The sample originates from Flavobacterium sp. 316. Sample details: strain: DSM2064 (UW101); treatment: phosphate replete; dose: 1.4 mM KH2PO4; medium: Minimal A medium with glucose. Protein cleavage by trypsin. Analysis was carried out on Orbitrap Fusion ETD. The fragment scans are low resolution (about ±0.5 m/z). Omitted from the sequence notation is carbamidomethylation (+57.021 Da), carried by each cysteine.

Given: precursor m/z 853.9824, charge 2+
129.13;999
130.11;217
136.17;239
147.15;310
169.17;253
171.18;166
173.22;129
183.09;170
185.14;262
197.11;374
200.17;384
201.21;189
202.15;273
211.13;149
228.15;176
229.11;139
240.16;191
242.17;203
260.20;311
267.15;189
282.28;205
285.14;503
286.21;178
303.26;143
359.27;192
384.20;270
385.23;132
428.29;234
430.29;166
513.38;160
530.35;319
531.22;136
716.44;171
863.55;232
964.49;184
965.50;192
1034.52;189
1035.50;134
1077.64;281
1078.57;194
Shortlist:
1. VAKETTYEEILAVLK	99%
Chemical formula: C78H131N17O25
Calculated monoisotopic mass: 1705.9502 Da
Intensity explained: 43%
Neutral mass: 1705.950 Da
Stretches of unproven order: V1-A2, K3-E4, Y7-L11
Fragment matches: y1-18 at 129.13, Imm-Y at 136.17, y1 at 147.15, b2 at 171.18, y2-18 at 242.17, y2 at 260.20, b3-17 at 282.28, y3 at 359.27, b4 at 428.29, y4 at 430.29, y9-18^2 at 530.35, b9-17 at 1034.52, b9-17 M+1 at 1035.50, y9 at 1077.64, y9 M+1 at 1078.57